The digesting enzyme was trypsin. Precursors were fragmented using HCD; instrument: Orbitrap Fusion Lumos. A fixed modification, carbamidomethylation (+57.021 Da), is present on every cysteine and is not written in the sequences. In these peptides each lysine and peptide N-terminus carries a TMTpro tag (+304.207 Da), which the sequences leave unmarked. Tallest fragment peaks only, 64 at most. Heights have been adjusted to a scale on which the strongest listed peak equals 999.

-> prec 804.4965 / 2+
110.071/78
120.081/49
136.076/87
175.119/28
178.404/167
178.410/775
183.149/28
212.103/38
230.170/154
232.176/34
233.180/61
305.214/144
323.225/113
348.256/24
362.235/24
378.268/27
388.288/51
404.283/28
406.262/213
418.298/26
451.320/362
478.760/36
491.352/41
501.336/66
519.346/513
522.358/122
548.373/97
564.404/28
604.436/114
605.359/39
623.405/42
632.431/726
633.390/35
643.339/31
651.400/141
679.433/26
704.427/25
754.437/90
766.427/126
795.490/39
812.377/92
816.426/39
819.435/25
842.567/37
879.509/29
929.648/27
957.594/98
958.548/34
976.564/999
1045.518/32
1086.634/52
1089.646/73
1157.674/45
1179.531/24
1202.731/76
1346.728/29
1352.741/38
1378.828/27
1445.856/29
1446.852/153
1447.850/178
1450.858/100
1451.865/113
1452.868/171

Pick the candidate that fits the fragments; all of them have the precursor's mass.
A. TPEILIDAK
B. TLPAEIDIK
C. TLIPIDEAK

The answer is C, TLIPIDEAK. Matched b and y ions: 6 for A, 8 for B and 15 for C.

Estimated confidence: 99%
Peak annotations:
  305.21 tag ion
  378.27 a1
  406.26 b1
  451.32 y1
  491.35 a2
  501.34 b2-H2O
  519.35 b2
  522.36 y2
  604.44 a3
  632.43 b3
  633.39 y3-H2O
  651.40 y3
  766.43 y4
  795.49 p-H2O(2+)
  842.57 b5
  879.51 y5
  957.59 b6
  958.55 y6-H2O
  976.56 y6
  1086.63 b7
  1089.65 y7
  1157.67 b8
  1202.73 y8